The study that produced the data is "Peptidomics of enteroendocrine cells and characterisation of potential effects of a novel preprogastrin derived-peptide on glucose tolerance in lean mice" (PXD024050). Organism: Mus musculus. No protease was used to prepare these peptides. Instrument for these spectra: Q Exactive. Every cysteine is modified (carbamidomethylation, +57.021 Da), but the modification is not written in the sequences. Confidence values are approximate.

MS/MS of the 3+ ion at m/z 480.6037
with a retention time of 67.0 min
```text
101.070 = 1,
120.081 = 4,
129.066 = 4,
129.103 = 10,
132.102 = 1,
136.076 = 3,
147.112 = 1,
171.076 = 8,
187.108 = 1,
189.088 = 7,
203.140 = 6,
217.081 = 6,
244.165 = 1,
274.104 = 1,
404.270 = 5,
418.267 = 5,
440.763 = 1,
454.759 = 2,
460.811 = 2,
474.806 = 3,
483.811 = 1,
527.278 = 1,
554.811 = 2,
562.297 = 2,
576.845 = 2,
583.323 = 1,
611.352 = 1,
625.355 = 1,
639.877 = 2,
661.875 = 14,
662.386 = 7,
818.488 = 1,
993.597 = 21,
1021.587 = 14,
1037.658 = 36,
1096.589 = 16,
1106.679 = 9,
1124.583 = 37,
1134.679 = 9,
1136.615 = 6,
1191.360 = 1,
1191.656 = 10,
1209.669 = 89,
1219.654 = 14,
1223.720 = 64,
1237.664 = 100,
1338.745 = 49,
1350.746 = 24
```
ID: TDGEPRARLGALLA
Estimated probability: 99%
PTMs: none
Calculated mass: 1438.7892 Da
Error: +0.0 ppm
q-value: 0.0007
From protein: Cholecystokinin (Cck, P09240)
Position in protein: 50-63
Taxon: Mus musculus
Measured neutral mass: 1438.789 Da
Residues whose order the peaks leave open: P5-G10
Marked peaks: internal-GA-CO 101.070; internal-GA 129.066; a2 189.088; y2 203.140; b2 217.081; b3 274.104; b10 2+ 527.278; y10 1037.658; a11 1096.589; b11 1124.583; a12 1209.669; b12-H2O 1219.654; y12 1223.720; b12 1237.664; y13 1338.745; b13 1350.746